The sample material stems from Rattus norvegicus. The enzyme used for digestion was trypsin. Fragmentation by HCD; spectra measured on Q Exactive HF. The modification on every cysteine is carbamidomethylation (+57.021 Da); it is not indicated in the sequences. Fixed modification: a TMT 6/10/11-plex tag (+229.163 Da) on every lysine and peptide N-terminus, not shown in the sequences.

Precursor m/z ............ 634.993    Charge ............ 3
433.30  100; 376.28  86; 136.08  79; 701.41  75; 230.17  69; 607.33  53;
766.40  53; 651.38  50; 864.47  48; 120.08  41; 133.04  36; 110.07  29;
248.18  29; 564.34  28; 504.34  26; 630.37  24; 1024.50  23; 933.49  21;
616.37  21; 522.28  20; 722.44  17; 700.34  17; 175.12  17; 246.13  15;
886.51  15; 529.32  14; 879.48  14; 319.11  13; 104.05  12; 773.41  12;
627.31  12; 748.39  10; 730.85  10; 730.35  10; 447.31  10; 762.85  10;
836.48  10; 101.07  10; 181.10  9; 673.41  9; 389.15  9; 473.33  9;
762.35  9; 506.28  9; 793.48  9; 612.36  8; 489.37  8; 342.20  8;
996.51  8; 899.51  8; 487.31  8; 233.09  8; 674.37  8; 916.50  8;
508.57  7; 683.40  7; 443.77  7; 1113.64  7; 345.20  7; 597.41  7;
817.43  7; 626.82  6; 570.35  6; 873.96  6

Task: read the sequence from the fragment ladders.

Converting the precursor at m/z 634.993 (3+) to neutral mass gives 1901.957 Da.

y series | from C-terminus | start H2O + H+ (19.018):
y1 376.28: +357.26 = K(+229.16)
y2 433.30: +57.02 = G
y3 564.34: +131.04 = M
y5 766.40: +202.06 = a gap (could be A + M, or D + S, in either order)
y6 879.48: +113.08 = L/I
Step from the last y ion to MH+: 1023.48 = an unread stretch

We read the b series from the N-terminus, starting from a proton (1.007):
b 529.32: +528.31 = a gap (could be L/I + W, after taking off the terminal +229.16, in either order)
b 630.37: +101.05 = T
b 701.41: +71.04 = A
b 864.47: +163.06 = Y
b 1024.50: +160.03 = C(+57.02)

What the steps support is <gap 528.31>TAYCL<gap 202.06>MGK; they leave the rest open. Leu and Ile weigh the same, so both are written L.

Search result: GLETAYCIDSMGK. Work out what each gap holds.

528.31 = [TMT6plex]-GLE (calculated 528.311)
202.06 = DS (calculated 202.059)
Total: 1901.963 Da calculated, 1901.957 Da from the precursor.

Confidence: 0.90
Peak identities:
104.05 M immonium
133.04 C(cam) immonium
136.08 Y immonium
230.17 cleaved tag
376.28 y_1
389.15 internal CID
433.30 y_2
529.32 b_3
564.34 y_3
612.36 b_4-18
630.37 b_4
673.41 a_5
683.40 b_5-18
701.41 b_5
748.39 y_5-18
766.40 y_5
836.48 a_6
864.47 b_6
879.48 y_6
996.51 a_7
1024.50 b_7